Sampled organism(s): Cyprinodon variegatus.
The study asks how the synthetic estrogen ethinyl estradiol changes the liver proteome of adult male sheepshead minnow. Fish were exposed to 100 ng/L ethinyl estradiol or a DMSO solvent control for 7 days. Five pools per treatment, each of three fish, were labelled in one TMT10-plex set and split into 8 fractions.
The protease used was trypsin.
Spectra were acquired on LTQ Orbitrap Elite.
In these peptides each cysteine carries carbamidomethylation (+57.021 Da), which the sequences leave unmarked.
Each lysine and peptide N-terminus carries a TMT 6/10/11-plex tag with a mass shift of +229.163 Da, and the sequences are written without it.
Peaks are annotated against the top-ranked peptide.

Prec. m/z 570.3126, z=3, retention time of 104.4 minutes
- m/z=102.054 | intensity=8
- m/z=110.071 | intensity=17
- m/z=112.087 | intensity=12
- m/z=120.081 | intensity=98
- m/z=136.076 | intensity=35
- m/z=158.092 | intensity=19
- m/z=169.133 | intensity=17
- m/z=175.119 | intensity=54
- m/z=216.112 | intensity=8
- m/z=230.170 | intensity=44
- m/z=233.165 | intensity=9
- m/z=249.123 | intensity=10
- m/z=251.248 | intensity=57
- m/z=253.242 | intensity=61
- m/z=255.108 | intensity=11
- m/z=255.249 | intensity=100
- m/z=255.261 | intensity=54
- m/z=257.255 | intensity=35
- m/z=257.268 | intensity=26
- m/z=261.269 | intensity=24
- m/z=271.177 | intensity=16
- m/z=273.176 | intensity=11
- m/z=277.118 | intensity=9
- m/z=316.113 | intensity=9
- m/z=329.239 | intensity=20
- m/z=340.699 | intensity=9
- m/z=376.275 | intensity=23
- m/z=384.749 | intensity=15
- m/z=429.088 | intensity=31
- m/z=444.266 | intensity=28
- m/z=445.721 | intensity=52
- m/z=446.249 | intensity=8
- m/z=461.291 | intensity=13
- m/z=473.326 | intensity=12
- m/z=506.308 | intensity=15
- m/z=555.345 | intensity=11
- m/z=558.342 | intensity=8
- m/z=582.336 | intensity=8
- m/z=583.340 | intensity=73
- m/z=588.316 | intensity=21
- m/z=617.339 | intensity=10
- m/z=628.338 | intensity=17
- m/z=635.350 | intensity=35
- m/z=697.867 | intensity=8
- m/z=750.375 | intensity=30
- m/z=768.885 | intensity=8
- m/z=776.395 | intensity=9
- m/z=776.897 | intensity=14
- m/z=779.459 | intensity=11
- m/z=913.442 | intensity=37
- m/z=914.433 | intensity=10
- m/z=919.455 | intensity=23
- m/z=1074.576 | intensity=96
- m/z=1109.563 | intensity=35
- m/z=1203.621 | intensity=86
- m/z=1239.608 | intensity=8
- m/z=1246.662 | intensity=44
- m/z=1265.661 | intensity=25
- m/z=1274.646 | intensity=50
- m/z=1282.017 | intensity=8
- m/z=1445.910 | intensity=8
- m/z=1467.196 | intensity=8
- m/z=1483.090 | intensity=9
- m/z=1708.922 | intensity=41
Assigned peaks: y_1 +R (175.12), y_4 +AFL (506.31), y_5 +E (635.35), y_6 +D (750.38), y_7 +Y (913.44), y_9 +PV (1109.56), y_10 +R (1265.66), b_1 +V (329.24), b_2 +D (444.27), b_7 (1074.58), b_8 +E (1203.62), b_9 +A (1274.65), y_1-NH3 (158.09), y_2-NH3 (271.18), y_5-H2O (617.34), b_3-NH3 (583.34), b_4-NH3++ (340.70), b_5-NH3 (779.46), a_9 (1246.66), p (1708.92), DEA internal (316.11), imm. E (102.05), imm. R-NH3 (112.09), imm. F (120.08), imm. Y (136.08), intact tag (230.17)
Best hit: VDRPVYDEAFLR - almost certain, 99%
PTMs: only the fixed ones
Elemental formula: C75[13C]4H122N19[15N]O22
Calculated monoisotopic mass: 1707.9147 Da
Bond coverage: 9 of 11
Species: Cyprinodon variegatus
Stretches of unproven order: P4-V5, F10-L11